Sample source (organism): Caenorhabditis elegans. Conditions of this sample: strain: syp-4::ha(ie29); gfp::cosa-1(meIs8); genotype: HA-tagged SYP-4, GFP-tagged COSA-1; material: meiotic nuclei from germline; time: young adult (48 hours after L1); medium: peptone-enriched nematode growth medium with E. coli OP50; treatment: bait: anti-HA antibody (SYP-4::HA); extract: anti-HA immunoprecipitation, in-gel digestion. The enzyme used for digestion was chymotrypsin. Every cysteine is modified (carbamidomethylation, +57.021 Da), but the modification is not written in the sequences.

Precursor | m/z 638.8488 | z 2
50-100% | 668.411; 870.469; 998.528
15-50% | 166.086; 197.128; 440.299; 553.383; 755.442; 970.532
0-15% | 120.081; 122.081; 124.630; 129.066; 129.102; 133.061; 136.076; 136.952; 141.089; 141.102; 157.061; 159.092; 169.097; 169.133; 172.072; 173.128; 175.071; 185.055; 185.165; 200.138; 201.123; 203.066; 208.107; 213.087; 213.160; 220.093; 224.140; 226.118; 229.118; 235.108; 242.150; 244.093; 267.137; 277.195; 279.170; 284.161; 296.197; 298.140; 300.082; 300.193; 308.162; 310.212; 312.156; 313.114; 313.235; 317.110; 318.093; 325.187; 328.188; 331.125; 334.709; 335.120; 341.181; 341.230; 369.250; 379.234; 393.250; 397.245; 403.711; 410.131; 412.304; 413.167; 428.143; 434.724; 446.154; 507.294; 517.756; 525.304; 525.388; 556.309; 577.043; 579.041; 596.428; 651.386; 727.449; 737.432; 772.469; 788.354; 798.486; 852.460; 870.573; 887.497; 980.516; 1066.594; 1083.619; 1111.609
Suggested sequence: RAIVIDSDQLF
How sure: secure, 99%
Modified residues: none
Theoretical neutral mass: 1275.6823 Da
Error: +0.6 ppm
Intensity explained: 78%
Protein: Glyoxalase 1 (glod-4, Q09253)
Residues whose order the peaks leave open: R1-I3
Ions assigned: 166.086 y1 +F, 279.170 y2 +L, 341.230 b3 +RAI, 440.299 b4 +V, 553.383 b5 +I, 277.195 b5^2+, 668.411 b6 +D, 334.709 b6^2+, 755.442 b7 +S, 870.469 b8 +D, 998.528 b9 +Q, 1111.609 b10 +L, 556.309 b10^2+, 651.386 b6-NH3, 737.432 b7-H2O, 852.460 b8-H2O, 980.516 b9-H2O, 313.235 a3, 412.304 a4, 525.388 a5, 727.449 a7, 970.532 a9, 1083.619 a10, 175.071 int(DS-CO), 185.055 int(DS-H2O), 185.165 int(IV-CO), 201.123 int(ID-CO), 203.066 int(DS), 213.160 int(IV), 229.118 int(ID), 242.150 int(QL), 244.093 int(DQ), 300.082 int(DSD-H2O), 313.114 int(SDQ-H2O), 318.093 int(DSD), 328.188 int(VID), 331.125 int(SDQ), 446.154 int(DSDQ), 120.081 immonium F